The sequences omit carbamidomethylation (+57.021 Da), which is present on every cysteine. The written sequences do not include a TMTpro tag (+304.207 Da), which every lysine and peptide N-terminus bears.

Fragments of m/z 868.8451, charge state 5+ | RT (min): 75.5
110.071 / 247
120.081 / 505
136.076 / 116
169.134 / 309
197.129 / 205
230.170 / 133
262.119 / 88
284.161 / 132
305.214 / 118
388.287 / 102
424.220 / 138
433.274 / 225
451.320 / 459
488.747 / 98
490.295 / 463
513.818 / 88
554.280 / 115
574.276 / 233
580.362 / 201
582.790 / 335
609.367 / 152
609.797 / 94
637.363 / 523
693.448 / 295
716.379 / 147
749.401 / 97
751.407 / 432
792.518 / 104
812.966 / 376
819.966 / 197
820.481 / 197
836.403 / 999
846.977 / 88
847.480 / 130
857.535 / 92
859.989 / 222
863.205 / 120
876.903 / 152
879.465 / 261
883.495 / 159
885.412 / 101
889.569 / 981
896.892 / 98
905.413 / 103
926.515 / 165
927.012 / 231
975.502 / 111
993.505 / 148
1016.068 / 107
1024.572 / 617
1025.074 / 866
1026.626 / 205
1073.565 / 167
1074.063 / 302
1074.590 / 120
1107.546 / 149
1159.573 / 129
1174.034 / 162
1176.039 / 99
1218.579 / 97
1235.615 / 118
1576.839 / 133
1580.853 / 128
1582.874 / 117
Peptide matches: {"GAGFNQNNGAGSENFGLGVVPVSAS[Phospho]PSSVEVHPVLEK": "strong, 95%"}
Elemental formula: C175[13C]14H298N47[15N]4O63P | Calculated monoisotopic mass: 4339.1771 Da | Explained intensity: 65% | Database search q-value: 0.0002 | Species: Homo sapiens | Observed mass: 4339.189 Da
Peaks accounted for:
imm(H) 110.071
imm(F) 120.081
internal-VP-CO 169.134
internal-VP 197.129
internal-FN 262.119
internal-PVS 284.161
tag ion 305.214
b2 433.274
y1 451.320
b3 490.295
y6++ 513.818
y2 580.362
a4 609.367
b4 637.363
y3 693.448
b5 751.407
y4 792.518
y12++ 812.966
y13-H3PO4++ 847.480
b6 879.465
y5 889.569
y15-H3PO4++ 926.515
y15-H3PO4++ 13C 927.012
y15++ 975.502
b7 993.505
y17-H3PO4++ 1024.572
y17-H3PO4++ 13C 1025.074
y6 1026.626
y17++ 1073.565
y17++ 13C 1074.063
b8 1107.546
b10-NH3 1218.579
b10 1235.615

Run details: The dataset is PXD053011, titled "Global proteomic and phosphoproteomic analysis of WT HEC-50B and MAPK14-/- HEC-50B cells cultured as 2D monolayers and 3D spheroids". The sample material stems from Homo sapiens. Sample details: strain: HEC-50B; material: cells; time: 12 days culture; extract: phosphopeptides (Fe-NTA enrichment); mixed conditions: wild type and MAPK14 knockout, 2D monolayer and 3D spheroid; fraction: 3. Enzyme: trypsin. Instrument: Orbitrap Exploris 480; fragmentation: HCD.